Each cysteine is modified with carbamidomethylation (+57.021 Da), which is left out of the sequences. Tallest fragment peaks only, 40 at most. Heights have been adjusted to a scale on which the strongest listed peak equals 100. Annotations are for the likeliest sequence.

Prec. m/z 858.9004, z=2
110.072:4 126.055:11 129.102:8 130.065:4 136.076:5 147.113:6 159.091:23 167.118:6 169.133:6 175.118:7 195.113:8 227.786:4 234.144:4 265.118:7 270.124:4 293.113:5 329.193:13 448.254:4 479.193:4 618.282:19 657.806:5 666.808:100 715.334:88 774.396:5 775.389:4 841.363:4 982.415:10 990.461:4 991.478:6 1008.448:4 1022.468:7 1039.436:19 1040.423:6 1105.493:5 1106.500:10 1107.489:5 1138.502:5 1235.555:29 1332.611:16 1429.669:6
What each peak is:
147.113	y1 +K
234.144	y2 +S
982.415	y9
1039.436	y10 +G
1138.502	y11 +V
1235.555	y12 +P
618.282	y12^2
1332.611	y13 +P
666.808	y13^2
1429.669	y14 +P
715.334	y14^2
129.102	y1-H2O
657.806	y13-H2O^2
270.124	b2-H2O
167.118	int PP-CO
195.113	int PP
448.254	int PPPVG
159.091	Imm-W
Ranked matches:
- WTPPPVGPSETCSSSK 99%
PTMs: only the fixed ones
Chemical formula: C74H113N19O26S
Intensity explained: 74%
Bond coverage: 8 of 15
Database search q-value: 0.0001
Species: Mus musculus
Measured neutral mass: 1715.786 Da
Probable co-eluting peptide: EYWMDSEGEMKPGR, charge 2, m/z 857.86; its peaks: y1 175.118, b2 293.113, y3 329.193, b3 479.193, y7 774.396, y9 990.461, y10 1105.493

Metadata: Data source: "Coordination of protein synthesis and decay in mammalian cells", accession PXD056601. Sample source (organism): Mus musculus. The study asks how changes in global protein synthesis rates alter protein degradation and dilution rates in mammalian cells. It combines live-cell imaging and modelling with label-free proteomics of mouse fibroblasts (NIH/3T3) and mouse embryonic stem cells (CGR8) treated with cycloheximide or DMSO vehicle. enzyme=trypsin. Recorded with HCD fragmentation (instrument: Orbitrap Exploris 480).